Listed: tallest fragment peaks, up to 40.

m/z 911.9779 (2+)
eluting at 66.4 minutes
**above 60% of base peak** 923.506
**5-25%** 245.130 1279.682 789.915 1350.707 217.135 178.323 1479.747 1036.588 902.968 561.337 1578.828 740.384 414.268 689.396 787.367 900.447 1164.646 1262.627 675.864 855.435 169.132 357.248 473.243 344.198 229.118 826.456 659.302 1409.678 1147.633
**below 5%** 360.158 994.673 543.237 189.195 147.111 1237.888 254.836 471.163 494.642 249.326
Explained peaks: 923.51 y8, 245.13 b2, 1279.68 y11, 789.92 y14 2+, 1350.71 y12, 217.14 a2, 1479.75 y13, 1036.59 y9, 902.97 precursor-H2O 2+, 561.34 y5, 1578.83 y14, 740.38 y13 2+, 414.27 y4, 689.40 y6, 787.37 b7, 900.45 b8, 1164.65 y10, 1262.63 b11, 675.86 y12 2+, 855.44 y15 2+, 357.25 y3, 473.24 b4, 344.20 b3, 229.12 VE internal, 826.46 y7, 659.30 b6, 1409.68 b12, 1147.63 y10-NH3, 360.16 MVE internal, 147.11 y1
Proposed peptide: IMVEADQLPHQFGPLK, 0.99
Modified residues: none
Calculated mass: 1821.9447 Da
Matched intensity: 88%
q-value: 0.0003
Order taken from the database: P14-L15

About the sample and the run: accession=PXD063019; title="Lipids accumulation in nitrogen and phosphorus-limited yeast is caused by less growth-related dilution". Organisms in this study: Yarrowia lipolytica and Rhodotorula toruloides. Sample details: strain: IFO0880; material: cells; method: label-free data-dependent acquisition, Orbitrap Fusion Lumos. enzyme=trypsin. Which fragmentation method? HCD.